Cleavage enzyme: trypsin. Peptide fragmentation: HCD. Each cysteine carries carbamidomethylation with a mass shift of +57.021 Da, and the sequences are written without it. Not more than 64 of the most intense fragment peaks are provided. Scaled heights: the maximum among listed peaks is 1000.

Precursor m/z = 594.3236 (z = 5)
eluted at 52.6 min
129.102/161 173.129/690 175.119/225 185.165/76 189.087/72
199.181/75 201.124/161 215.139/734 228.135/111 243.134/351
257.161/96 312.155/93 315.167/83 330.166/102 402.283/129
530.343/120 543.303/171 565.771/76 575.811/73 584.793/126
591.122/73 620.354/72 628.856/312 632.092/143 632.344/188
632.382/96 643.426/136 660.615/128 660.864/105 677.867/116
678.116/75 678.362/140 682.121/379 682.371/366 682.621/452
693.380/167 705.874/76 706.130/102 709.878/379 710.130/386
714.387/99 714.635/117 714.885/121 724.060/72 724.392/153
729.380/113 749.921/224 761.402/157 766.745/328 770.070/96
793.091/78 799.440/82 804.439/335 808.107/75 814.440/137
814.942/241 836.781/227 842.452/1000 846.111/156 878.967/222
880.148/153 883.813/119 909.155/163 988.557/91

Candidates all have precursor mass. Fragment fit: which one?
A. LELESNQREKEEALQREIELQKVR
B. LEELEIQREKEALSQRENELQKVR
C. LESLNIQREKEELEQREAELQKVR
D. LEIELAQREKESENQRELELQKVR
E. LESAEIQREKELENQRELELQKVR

C fits best.

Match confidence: 99%
Marked peaks: 175.119 y1; 402.283 y3; 530.343 y4; 643.426 y5; 628.856 y10^2; 693.380 y11^2; 749.921 y12^2; 814.440 y13^2; 543.303 y13^3; 878.967 y14^2; 724.060 y17^3; 766.745 y18^3; 804.439 y19^3; 842.452 y20^3; 880.148 y21^3; 909.155 y22^3; 243.134 b2; 330.166 b3; 257.161 y2-NH3; 312.155 b3-H2O; 215.139 a2; 173.129 internal SL-CO; 201.124 internal SL; 228.135 internal LN; 315.167 internal SLN; 724.392 y17^3 isotope; 814.942 y13^2 isotope